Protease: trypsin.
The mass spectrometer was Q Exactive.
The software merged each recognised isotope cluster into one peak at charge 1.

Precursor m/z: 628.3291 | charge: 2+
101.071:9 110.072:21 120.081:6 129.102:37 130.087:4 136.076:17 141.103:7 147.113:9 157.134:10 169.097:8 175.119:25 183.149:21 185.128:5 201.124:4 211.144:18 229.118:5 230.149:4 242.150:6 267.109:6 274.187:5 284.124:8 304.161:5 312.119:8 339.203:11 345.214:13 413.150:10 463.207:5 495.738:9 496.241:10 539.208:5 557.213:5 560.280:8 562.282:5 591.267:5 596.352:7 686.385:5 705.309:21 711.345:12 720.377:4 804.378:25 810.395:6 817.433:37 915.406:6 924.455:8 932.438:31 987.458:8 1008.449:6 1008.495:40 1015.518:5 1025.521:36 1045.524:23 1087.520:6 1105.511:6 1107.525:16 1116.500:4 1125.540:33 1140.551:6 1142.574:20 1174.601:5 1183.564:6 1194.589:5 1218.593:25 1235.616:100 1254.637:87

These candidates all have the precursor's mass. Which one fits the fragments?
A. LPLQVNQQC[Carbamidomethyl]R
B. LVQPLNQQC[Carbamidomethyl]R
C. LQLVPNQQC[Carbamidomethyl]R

The answer is A. Looking at matched b and y ions, we get 9 for A, 5 for B and 6 for C.

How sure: 90%
Peaks accounted for: y1 175.119; y3 463.207; y4 591.267; y5 705.309; y6 804.378; y7 932.438; y8 1045.524; y9 1142.574; b2 211.144; y7-NH3 915.406; y9-NH3 1125.540; a2 183.149; int PLQ 339.203; imm. Q 101.071